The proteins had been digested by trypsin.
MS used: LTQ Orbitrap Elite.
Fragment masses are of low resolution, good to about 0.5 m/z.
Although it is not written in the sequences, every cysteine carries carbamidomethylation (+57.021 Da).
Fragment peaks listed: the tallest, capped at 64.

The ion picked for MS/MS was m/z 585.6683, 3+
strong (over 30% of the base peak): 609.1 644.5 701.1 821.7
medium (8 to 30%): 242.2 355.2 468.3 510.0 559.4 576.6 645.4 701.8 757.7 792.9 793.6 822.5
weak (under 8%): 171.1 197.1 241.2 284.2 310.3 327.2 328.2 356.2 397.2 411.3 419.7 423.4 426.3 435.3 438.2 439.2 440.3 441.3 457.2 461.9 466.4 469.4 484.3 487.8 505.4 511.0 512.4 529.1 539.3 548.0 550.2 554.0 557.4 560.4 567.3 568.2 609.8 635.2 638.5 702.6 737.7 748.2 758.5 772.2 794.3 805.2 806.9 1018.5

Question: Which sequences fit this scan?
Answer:
1. IGALLAVVPHHNISADK [99%]

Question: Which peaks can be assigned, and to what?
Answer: 1018.5 [y9], 510.0 [y9^2], 559.4 [y10^2], 609.1 [y11^2], 644.5 [y12^2], 701.1 [y13^2], 757.7 [y14^2], 792.9 [y15^2], 821.7 [y16^2], 171.1 [b2], 242.2 [b3], 355.2 [b4], 468.3 [b5], 539.3 [b6], 638.5 [b7], 327.2 [a4], 356.2 [b4 isotope], 469.4 [b5 isotope]

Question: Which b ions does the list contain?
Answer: b2, b3, b4, b5, b6 and b7.

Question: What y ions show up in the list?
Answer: y9, y10, y11, y12, y13, y14, y15 and y16.

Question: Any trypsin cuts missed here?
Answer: The peptide contains none.